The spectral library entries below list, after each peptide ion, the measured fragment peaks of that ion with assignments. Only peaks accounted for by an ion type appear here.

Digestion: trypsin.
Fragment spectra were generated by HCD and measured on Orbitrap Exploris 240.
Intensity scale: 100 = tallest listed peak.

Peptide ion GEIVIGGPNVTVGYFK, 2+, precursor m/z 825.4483
120.081 <8%> (immonium F)
129.102 <10%> (y1-H2O)
130.086 <3%> (y1-NH3)
136.076 <5%> (immonium Y)
143.118 <5%> (int. IG-CO)
147.113 <6%> (y1)
159.077 <5%> (a2)
171.113 <4%> (int. IG)
185.165 <17%> (int. IV-CO)
187.072 <21%> (b2)
201.123 <3%> (int. VT)
213.160 <10%> (int. IV)
215.139 <3%> (int. EI-CO)
243.134 <3%> (int. EI)
272.160 <10%> (a3)
294.181 <8%> (y2)
300.156 <86%> (b3)
311.172 <3%> (int. PNV)
371.229 <15%> (a4)
399.224 <44%> (b4)
484.313 <4%> (a5)
512.308 <4%> (b5)
512.776 <4%> (y9++)
514.267 <21%> (y4)
613.335 <11%> (y5)
714.382 <21%> (y6)
813.447 <4%> (y7)
1024.546 <18%> (y9)
1081.569 <26%> (y10)
1138.590 <100%> (y11)
1251.675 <41%> (y12)
1350.750 <7%> (y13)
1351.747 <7%> (y13 M+1)
How sure: very high

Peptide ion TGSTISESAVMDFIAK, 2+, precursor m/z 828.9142
102.055 <6%> (immonium E)
120.081 <28%> (immonium F)
129.102 <21%> (y1-H2O)
130.087 <9%> (y1-NH3)
131.082 <6%> (a2)
143.118 <12%> (int. AV-CO)
147.113 <17%> (y1)
159.077 <18%> (b2)
171.113 <6%> (int. AV)
187.144 <18%> (int. TI-CO)
197.130 <5%> (int. TI-H2O)
201.124 <5%> (y2-NH3)
215.140 <18%> (int. TI)
218.151 <17%> (y2)
228.098 <16%> (b3-H2O)
246.109 <11%> (b3)
329.146 <58%> (b4-H2O)
331.236 <10%> (y3)
347.156 <16%> (b4)
432.247 <16%> (a5)
442.230 <21%> (b5-H2O)
460.243 <5%> (b5)
478.303 <19%> (y4)
593.331 <10%> (y5)
724.373 <18%> (y6)
823.441 <6%> (y7)
1179.573 <8%> (y11-H2O)
1197.583 <100%> (y11)
1310.666 <19%> (y12)
How sure: very high

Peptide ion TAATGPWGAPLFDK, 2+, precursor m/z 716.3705
120.081 <20%> (immonium F)
129.102 <18%> (y1-H2O)
130.086 <7%> (y1-NH3)
145.097 <51%> (a2)
147.113 <15%> (y1)
155.082 <10%> (b2-H2O)
159.092 <12%> (immonium W)
173.092 <100%> (b2)
212.103 <11%> (int. ATG-H2O)
226.119 <15%> (b3-H2O)
230.114 <7%> (int. ATG)
244.130 <45%> (b3)
256.130 <6%> (int. TGP)
256.145 <7%> (int. PW-CO)
262.140 <20%> (y2)
284.140 <8%> (int. PW)
327.166 <7%> (b4-H2O)
341.161 <5%> (int. GPW)
345.177 <9%> (b4)
384.187 <13%> (b5-H2O)
402.200 <5%> (b5)
409.209 <17%> (y3)
412.199 <5%> (int. PWGA)
473.240 <11%> (int. PLFD)
515.773 <41%> (y9++)
544.282 <10%> (y10++)
619.346 <97%> (y5)
690.385 <17%> (y6)
747.405 <65%> (y7)
795.379 <5%> (b9-H2O)
933.484 <29%> (y8)
1030.537 <61%> (y9)
1087.559 <54%> (y10)
1188.609 <25%> (y11)
1259.649 <11%> (y12)
How sure: very high